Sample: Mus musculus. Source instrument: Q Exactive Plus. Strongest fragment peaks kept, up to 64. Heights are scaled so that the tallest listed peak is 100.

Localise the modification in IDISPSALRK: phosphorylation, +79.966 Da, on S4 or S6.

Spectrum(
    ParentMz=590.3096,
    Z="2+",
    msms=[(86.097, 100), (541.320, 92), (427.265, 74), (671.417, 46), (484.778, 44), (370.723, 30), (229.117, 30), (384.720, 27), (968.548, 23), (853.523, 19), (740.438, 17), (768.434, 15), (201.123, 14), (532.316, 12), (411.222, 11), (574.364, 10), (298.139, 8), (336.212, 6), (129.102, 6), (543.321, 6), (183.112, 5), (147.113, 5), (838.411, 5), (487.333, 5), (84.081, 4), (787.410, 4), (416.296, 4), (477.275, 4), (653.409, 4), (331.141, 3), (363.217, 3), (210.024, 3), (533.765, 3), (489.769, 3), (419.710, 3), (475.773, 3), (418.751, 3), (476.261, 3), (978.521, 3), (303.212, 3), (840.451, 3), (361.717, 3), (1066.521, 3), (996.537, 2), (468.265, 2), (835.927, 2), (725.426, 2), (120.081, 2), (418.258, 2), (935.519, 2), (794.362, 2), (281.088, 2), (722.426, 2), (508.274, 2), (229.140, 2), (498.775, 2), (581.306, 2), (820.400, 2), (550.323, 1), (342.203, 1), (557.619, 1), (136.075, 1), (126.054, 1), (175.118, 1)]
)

A modification at S4 accounts for y6^2+ at 336.212, y5 at 574.364 and y6 at 671.417, whereas one at S6 does not. It is on S4, making the peptide IDIS[+79.9663]PSALRK.

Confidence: 0.99
Ion assignments: 147.11 -> y1, 303.21 -> y2, 416.30 -> y3, 487.33 -> y4, 574.36 -> y5, 671.42 -> y6, 336.21 -> y6^2+, 838.41 -> y7, 419.71 -> y7^2+, 1066.52 -> y9, 533.77 -> y9^2+, 229.12 -> b2, 342.20 -> b3, 129.10 -> y1-H2O, 653.41 -> y6-H2O, 740.44 -> y7-H3PO4, 820.40 -> y7-H2O, 370.72 -> y7-H3PO4^2+, 853.52 -> y8-H3PO4, 427.27 -> y8-H3PO4^2+, 968.55 -> y9-H3PO4, 484.78 -> y9-H3PO4^2+, 411.22 -> b4-H3PO4, 508.27 -> b5-H3PO4, 935.52 -> b9-H3PO4, 468.27 -> b9-H3PO4^2+, 201.12 -> a2, 541.32 -> prec-H3PO4^2+, 581.31 -> prec-H2O^2+, 281.09 -> internal IS[+79.9663], 84.08 -> imm K-NH3, 86.10 -> imm L/I